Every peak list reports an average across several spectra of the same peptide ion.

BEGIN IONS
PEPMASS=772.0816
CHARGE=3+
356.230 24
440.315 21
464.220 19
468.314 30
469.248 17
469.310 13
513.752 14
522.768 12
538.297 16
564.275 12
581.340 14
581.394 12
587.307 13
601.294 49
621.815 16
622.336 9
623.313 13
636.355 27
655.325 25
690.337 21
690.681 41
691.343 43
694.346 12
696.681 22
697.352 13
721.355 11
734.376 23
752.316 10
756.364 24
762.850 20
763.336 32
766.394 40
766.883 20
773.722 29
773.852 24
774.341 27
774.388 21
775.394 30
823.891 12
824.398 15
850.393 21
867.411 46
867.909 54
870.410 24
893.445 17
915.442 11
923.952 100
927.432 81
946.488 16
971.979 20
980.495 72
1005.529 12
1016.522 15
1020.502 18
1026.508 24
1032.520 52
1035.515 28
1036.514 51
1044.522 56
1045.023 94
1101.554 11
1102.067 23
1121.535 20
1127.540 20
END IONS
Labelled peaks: y4 at 469.248 | y5 +W at 655.325 | y6 +T at 756.364 | y7 +N at 870.410 | y8 +G at 927.432 | y8²⁺ at 464.220 | y9 +V at 1026.508 | y9²⁺ at 513.752 | y10 +T at 1127.540 | y10²⁺ at 564.275 | y14²⁺ at 766.394 | y15²⁺ +D at 823.891 | y16²⁺ +S at 867.411 | y17²⁺ +L at 923.952 | y19²⁺ +QI at 1044.522 | y19³⁺ at 696.681 | y20³⁺ +L at 734.376 | b4 at 468.314 | b5 +L at 581.394 | b18²⁺ at 980.495 | y17-NH3²⁺ at 915.442 | y19-H2O²⁺ at 1035.515 | b12-NH3²⁺ at 636.355 | b18-NH3²⁺ at 971.979 | a4 at 440.315 | b4 13C at 469.310 | y14²⁺ 13C at 766.883 | y15²⁺ 13C at 824.398 | y16²⁺ 13C at 867.909 | y19²⁺ 13C at 1045.023
Peptide: LLQILSDHGPLTVGNTWNHAK (prob. 99%)
Theoretical neutral mass: 2313.2230 Da | Intensity explained: 56% | Cleavages seen: 14 of 20 | Order taken from the database: Q3-I4, H8-L11, H19-K21

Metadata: The sample under study is from Zea mays. Precursor fragmentation: CID.